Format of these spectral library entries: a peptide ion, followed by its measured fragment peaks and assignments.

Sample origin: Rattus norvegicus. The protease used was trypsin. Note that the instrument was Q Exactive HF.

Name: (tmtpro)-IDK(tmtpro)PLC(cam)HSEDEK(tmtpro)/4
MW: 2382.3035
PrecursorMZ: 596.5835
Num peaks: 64
110.071 999 Imm-H
225.098 66 internal-HS
230.170 166
298.097 64 internal-C(cam)H
305.215 190 tag ion
323.225 182
388.288 113
418.299 95 b1
440.283 128
451.320 308 y1
482.817 178
533.326 246 b2
562.352 63 y2-H2O
580.365 270 y2
695.390 382 y3
736.933 66 b7^2+
805.493 68
806.422 80 y4-H2O
824.432 325 y4
893.459 64 y5-H2O
911.464 538 y5
965.628 789 b3
1019.644 73
1028.034 161
1031.022 190
1035.036 321
1048.524 156 y6
1061.679 68
1147.770 187 a5
1175.660 70
1175.765 759 b5
1178.675 109
1244.787 290
1307.801 384 a6
1312.722 130
1335.797 978 b6
1401.764 81
1418.691 167 y9
1443.857 102
1472.856 73 b7
1530.890 88
1540.871 105
1558.884 135
1670.919 76 b9-H2O
1687.928 73
1694.873 71
1802.953 180
1856.068 123
1998.041 166
2007.090 142
2043.021 119
2072.077 160
2074.072 161
2078.102 67
2095.043 151
2158.188 131
2162.200 330
2204.159 149
2208.173 286
2222.176 495
2226.188 850
2318.323 173
2364.300 304
2382.318 828
Estimated probability: 99%

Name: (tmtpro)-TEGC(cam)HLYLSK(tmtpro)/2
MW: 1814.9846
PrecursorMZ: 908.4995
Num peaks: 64
110.071 16 Imm-H
230.170 78
232.177 16
233.180 28
305.215 41 tag ion
388.288 17
406.262 34 b1
445.212 18 b5^2+
451.320 72 y1
501.753 15 b6^2+
535.305 49 b2
537.832 13
538.354 120 y2
548.372 18
592.326 25 b3
651.436 99 y3
724.362 37 a4
752.357 81 b4
814.499 170 y4
861.420 72 a5
886.487 14
889.415 219 b5
927.583 89 y5
974.505 59 a6
1002.500 181 b6
1003.618 28
1008.439 20
1010.443 13
1064.643 57 y6
1118.509 18
1123.524 24
1137.568 37 a7
1165.563 193 b7
1193.728 15
1208.553 16
1221.722 27
1250.655 24 a8
1278.648 121 b8
1281.693 51 y8
1340.843 17
1347.669 31 b9-H2O
1350.766 51
1365.679 32 b9
1383.691 23
1406.708 21
1410.726 65 y9
1430.703 17
1511.786 42
1548.832 17
1566.841 193
1583.820 30
1586.829 50
1597.821 21
1614.832 19
1624.827 16
1637.834 49
1640.848 93
1654.854 243
1659.869 751
1685.915 34
1687.865 35
1713.910 20
1797.976 65
1815.990 999 p
Estimated probability: 99%

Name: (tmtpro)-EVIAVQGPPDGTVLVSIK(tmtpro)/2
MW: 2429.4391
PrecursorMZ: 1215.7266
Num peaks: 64
230.170 97
233.180 39
305.214 59 tag ion
367.161 31 internal-GPPD
406.262 41 a1
434.257 369 b1
450.198 29
451.320 389 y1
468.208 28 internal-PPDGT
505.330 82 a2
533.325 496 b2
564.404 164 y2
567.277 39 internal-PPDGTV
606.288 30
618.414 75 a3
645.406 35
646.409 684 b3
650.433 31
651.436 650 y3
680.361 68
689.452 52 a4
716.444 51
717.330 45
717.447 999 b4
737.383 44
750.504 286 y4
779.430 104
788.520 90 a5
815.513 41
816.515 856 b5
818.441 29
833.542 92
836.451 60
863.588 283 y5
916.578 65 a6
944.573 636 b6
957.606 30
961.531 31
962.658 95 y6
964.511 34
1001.595 530 b7
1063.705 38 y7
1120.726 266 y8
1274.741 64
1310.729 97 b10
1330.759 36
1332.806 125 y10
1411.849 40 y11-H2O
1429.859 625 y11
1468.859 31 y12-H2O
1486.880 412 y12
1549.855 38 b13-H2O
1567.866 48 b13
1595.924 49
1597.914 114 y13-NH3
1614.940 96 y13
1680.948 55 b14
1714.008 63 y14
1780.018 51 b15
1785.043 64 y15
2269.315 36
2273.327 71
2412.426 95
2429.444 469
Estimated probability: 99%